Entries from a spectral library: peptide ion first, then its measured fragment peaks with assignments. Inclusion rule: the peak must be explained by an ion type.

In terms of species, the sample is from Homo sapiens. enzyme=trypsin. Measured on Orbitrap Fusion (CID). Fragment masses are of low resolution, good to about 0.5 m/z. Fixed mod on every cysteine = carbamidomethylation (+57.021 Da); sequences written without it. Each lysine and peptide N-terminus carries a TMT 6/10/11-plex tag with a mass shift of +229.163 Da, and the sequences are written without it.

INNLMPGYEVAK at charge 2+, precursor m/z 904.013
343.26 58 b1
376.27 165 y1
447.31 106 y2
457.24 68 b2
546.40 148 y3
571.32 210 b3
656.40 103 a4
675.44 91 y4
684.44 409 b4
787.51 94 a5
798.42 58 b5-NH3
815.46 968 b5
816.46 103 b5 13C
878.54 75 y6-NH3
895.27 365 precursor-H2O 2+
895.90 101 precursor-NH3 2+
992.56 999 y7
993.56 191 y7 13C
1123.59 261 y8
1132.59 67 b8
1236.67 63 y9
1261.64 162 b9
1360.86 92 b10
1431.81 90 b11
1464.84 141 y11
Match probability: 99%

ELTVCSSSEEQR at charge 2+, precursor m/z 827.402
303.06 384 y2
331.17 258 a1
359.28 493 b1
432.22 163 y3
472.34 263 b2
555.30 146 b3-H2O
573.41 400 b3
654.37 228 b4-H2O
672.36 285 b4
818.68 999 precursor-H2O 2+
982.37 829 y8
983.46 146 y8 13C
1081.46 169 y9
1182.53 525 y10
1183.55 289 y10 13C
1222.58 274 b9
1223.53 190 b9 13C
1295.60 298 y11
1296.72 282 y11 13C
1351.59 364 b10
1479.60 201 b11
Match probability: 99%